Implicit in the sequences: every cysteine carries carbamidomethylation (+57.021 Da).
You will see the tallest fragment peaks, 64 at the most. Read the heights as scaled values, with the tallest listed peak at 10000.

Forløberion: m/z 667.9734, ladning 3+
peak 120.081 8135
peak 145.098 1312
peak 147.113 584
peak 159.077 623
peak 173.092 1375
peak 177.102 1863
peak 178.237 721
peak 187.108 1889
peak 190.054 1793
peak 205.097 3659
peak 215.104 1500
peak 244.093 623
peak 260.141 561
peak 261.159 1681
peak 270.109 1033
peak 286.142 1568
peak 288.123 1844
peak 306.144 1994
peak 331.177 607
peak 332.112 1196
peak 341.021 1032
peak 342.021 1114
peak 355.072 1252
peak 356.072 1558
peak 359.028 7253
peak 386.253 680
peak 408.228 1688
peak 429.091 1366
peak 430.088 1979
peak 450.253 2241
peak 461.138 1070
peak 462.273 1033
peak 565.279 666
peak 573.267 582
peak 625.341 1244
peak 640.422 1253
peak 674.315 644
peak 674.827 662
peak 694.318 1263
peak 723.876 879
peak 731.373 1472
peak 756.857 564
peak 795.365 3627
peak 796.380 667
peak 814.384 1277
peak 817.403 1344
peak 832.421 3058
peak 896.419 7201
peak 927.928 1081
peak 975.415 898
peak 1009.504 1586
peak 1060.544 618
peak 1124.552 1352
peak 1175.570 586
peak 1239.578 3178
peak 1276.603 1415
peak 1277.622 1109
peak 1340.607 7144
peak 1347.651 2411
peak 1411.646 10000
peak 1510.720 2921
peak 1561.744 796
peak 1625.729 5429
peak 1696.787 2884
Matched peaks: y12+ (1411.646), imm(F) (120.081), y7+ (896.419), y11+ (1340.607), y14+ (1625.729), b2+ (205.097), y6+ (795.365), y10+ (1239.578), y7-CH4SO+ (832.421), y13+ (1510.720), y15+ (1696.787), y12-CH4SO+ (1347.651), y3+ (450.253), b3+ (306.144), internal DV-CO (187.108), a2+ (177.102), internal TAD (288.123), y8+ (1009.504), internal ADV (286.142), internal DV (215.104), y6-CH4SO+ (731.373), y11-CH4SO+ (1276.603), internal TA (173.092), y9+ (1124.552), internal TA-CO (145.098), y5+ (694.318), internal TDD (332.112), y17++ (927.928), internal TAD-H2O (270.109), b10-H2O+ (975.415), y14-CH4SO+ (1561.744), y3-CH4SO+ (386.253), y4+ (565.279), internal GT (159.077), y1+ (147.113), b6-H2O+ (573.267)
Leading candidate: FGTADVATDDLTTEDM[+15.9949]RK, very strong, 99%
Chemical formula: C82H132N22O34S
Calculated monoisotopic mass: 2000.8997 Da
Mass error: -0.7 ppm
Share of listed intensity explained: 71%
Cleavages seen: 16 of 17
From protein: DNA replication licensing factor MCM6 (LOC113495298, A0A7E5VN70)

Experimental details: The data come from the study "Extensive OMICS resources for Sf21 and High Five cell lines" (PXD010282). The study covers Spodoptera frugiperda and Trichoplusia ni. Sample details: strain: High Five; material: cells; extract: tryptic peptides, high pH reversed-phase prefractionated; method: MaxQuant Andromeda peak list, HCD FTMS. The protein sample was treated with trypsin for digestion. The software merged each recognised isotope cluster into one peak at charge 1.